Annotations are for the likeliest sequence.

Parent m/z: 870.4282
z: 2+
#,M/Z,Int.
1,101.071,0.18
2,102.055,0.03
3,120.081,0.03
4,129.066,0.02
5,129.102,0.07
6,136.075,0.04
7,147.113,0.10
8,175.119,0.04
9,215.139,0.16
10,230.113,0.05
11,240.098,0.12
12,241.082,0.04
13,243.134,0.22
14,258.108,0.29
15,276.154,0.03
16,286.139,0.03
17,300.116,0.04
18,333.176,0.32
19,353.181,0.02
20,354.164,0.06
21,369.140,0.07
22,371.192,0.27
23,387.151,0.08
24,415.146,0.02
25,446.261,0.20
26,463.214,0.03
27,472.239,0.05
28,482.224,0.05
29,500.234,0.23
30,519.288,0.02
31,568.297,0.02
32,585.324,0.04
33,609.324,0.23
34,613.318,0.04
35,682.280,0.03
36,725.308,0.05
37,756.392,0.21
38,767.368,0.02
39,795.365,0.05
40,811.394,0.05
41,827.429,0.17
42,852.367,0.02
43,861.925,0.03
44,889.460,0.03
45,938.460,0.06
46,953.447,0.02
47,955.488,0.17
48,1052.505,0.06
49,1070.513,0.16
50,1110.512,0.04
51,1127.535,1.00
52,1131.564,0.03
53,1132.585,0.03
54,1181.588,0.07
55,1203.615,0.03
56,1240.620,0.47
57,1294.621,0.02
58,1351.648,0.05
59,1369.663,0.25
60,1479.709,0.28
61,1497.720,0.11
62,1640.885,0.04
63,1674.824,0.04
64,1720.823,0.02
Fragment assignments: 147.113 -> y1 +K | 276.154 -> y2 +E | 333.176 -> y3 +G | 446.261 -> y4 +I | 609.324 -> y5 +Y | 756.392 -> y6 +F | 827.429 -> y7 +A | 955.488 -> y8 +Q | 1070.513 -> y9 +D | 1127.535 -> y10 +G | 1240.620 -> y11 +L | 1369.663 -> y12 +E | 1497.720 -> y13 +Q | 243.134 -> b2 +IE | 371.192 -> b3 +Q | 500.234 -> b4 +E | 613.318 -> b5 +L | 129.102 -> y1-H2O | 938.460 -> y8-NH3 | 1052.505 -> y9-H2O | 1110.512 -> y10-NH3 | 1351.648 -> y12-H2O | 1479.709 -> y13-H2O | 353.181 -> b3-H2O | 354.164 -> b3-NH3 | 482.224 -> b4-H2O | 215.139 -> a2 | 472.239 -> a4 | 585.324 -> a5 | 230.113 -> internal-EQ-CO | 240.098 -> internal-EQ-H2O | 258.108 -> internal-EQ | 286.139 -> internal-LGD | 369.140 -> internal-EQE-H2O | 387.151 -> internal-EQE | 463.214 -> internal-YIGE | 101.071 -> imm(Q) | 102.055 -> imm(E) | 120.081 -> imm(F) | 136.075 -> imm(Y)
Top candidate: IEQELGDQAFYIGEK
How sure: 0.99
Modified residues: none; Molecular formula: C78H118N18O27; Intensity explained: 88%; Cleavages seen: 13 of 14

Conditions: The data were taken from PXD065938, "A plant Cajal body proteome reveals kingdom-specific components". Organism of origin: Nicotiana benthamiana. Experimental condition: material: leaf nuclear fractions and isolated Cajal bodies; extract: fluorescence-activated sorted nuclei and particles, crosslink reversed; method: label-free, Orbitrap Exploris 480, top20 HCD; pooled peak list. Digestion protease: trypsin. The peak lists were processed by MaxQuant, which moves fragments of known charge to their 1+ m/z.